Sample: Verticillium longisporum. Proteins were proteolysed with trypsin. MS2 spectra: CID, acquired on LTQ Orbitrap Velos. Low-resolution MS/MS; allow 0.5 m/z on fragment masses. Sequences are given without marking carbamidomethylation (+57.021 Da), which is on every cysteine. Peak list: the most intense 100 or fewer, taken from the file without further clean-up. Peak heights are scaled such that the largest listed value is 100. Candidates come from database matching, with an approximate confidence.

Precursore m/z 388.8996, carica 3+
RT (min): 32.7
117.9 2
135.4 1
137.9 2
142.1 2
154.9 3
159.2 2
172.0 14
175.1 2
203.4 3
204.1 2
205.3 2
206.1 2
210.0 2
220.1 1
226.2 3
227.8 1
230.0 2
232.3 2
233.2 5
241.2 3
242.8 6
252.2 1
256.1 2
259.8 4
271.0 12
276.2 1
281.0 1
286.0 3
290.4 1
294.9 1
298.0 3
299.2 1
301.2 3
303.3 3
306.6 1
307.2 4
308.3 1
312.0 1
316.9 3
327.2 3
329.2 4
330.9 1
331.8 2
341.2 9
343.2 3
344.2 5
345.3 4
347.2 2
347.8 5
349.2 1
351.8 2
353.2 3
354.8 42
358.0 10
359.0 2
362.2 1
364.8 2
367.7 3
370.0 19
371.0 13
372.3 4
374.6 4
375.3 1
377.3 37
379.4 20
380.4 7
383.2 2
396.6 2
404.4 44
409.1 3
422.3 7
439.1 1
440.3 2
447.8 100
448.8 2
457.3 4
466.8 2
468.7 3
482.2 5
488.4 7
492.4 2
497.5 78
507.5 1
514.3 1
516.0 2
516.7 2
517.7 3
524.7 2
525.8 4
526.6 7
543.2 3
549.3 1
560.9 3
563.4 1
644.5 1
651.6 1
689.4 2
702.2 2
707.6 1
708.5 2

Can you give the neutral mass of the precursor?
1163.677 Da, which is the difference m/z − 1.00728 multiplied by 3.

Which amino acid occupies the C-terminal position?
R (arginine).

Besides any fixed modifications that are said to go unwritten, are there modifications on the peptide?
Nope.

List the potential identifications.
GNVSVGHLIIR - 99%

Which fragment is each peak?
y8 2+ 447.8; y9 2+ 497.5; y7 2+ 404.4; y6 2+ 354.8; y10 3+ 370.0; b2 172.0; b3 271.0; b4 358.0; b4-NH3 341.2; y1 175.1; b4 M+1 359.0

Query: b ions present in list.
b2, b3 and b4.

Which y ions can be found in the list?
y1, y6, y7, y8, y9 and y10.

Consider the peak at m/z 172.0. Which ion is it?
For m/z 172.0, the assignment is b2: the first 2 residues (GN), charge 1+.

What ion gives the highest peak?
m/z 447.8 is identified as y8 2+, representing the last 8 residues (SVGHLIIR), charge 2+.